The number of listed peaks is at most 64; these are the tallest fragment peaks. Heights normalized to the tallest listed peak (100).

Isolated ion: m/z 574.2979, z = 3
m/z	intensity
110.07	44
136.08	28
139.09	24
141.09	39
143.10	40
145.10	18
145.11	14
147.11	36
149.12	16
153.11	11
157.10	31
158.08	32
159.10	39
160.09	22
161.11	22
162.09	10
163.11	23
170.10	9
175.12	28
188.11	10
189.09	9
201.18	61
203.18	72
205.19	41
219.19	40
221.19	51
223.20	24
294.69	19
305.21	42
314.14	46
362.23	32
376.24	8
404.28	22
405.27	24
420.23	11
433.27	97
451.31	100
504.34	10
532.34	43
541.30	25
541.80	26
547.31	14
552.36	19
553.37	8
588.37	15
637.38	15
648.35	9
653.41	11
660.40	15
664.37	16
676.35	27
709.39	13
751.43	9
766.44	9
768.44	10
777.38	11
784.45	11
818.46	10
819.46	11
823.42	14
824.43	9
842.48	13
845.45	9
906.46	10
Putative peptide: (itraq8)-QNEFM(ox)YHK(itraq8)
Conf.: 0.99
Modifications: an iTRAQ 8-plex tag on the N-terminus, oxidation on M5 and an iTRAQ 8-plex tag on K8; Chemical formula: C63[13C]14H117N19[15N]2O21S; Order not fixed by the main ion series: none
Assignments: 110.07: imm. H | 136.08: imm. Y | 294.69: y2^2 | 305.21: intact tag | 405.27: a1 | 433.27: b1 | 451.31: y1 | 547.31: b2 | 588.37: y2 | 648.35: a3 | 676.35: b3 | 751.43: y3 | 823.42: b4

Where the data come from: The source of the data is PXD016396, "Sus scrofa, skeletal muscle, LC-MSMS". The sample was obtained from Sus scrofa domesticus. Conditions of this sample: run type: fraction series; strain: Duroc x Landrace x Large White crossbred; material: longissimus dorsi skeletal muscle; multiplexed diets: control (1.31% lysine), lysine deficiency (0.83% lysine), lysine rescue, pooled reference; fraction: 10. Digest: trypsin. Note that the data were acquired on Orbitrap Fusion with HCD fragmentation.